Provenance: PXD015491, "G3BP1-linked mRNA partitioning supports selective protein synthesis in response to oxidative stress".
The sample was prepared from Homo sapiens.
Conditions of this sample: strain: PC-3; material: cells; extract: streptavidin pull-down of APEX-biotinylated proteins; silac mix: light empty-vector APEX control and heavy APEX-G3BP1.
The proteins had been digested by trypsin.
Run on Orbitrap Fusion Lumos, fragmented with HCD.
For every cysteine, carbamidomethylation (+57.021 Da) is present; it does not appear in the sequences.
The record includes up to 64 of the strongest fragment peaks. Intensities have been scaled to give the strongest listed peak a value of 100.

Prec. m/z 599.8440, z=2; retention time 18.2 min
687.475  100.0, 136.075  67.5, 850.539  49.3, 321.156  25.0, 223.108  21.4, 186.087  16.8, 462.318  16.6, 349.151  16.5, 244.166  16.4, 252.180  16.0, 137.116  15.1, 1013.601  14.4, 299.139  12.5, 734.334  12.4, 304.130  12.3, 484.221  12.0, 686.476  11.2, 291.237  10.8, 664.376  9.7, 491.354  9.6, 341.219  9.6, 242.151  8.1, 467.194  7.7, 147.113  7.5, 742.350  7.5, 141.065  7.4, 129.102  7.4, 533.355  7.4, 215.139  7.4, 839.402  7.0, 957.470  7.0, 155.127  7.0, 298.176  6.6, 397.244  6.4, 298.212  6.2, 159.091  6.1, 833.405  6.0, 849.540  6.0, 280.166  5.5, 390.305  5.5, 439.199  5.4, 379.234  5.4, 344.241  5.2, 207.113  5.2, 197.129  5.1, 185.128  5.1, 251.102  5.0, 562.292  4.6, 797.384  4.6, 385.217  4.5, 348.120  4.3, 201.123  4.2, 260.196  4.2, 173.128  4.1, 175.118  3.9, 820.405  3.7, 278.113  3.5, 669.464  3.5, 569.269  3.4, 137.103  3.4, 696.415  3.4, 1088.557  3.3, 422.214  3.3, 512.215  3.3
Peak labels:
136.075,imm(Y)
137.116,y1-H2O
155.127,y1
173.128,int. VT-CO
186.087,b3
197.129,int. PV
201.123,int. VT
280.166,int. PVT-H2O
291.237,y2
298.176,int. PVT
321.156,a4
344.241,y6 2+
349.151,b4
390.305,y3
397.244,int. PVTV
484.221,a5
491.354,y4
512.215,b5
533.355,int. PVTVK(+8.01)
669.464,y6-H2O
687.475,y6
850.539,y7
1013.601,y8
Best hit: GGAYYPVTVK(+8.01)K(+8.01)
Match confidence: 99%
Mods: a heavy SILAC label on K10 and a heavy SILAC label on K11
Formula: C44[13C]12H87N9[15N]4O15
Calculated monoisotopic mass: 1197.6729 Da
Mass error: +0.5 ppm
Matched intensity: 57%
Bonds covered: 7 of 10
Measured neutral mass: 1197.673 Da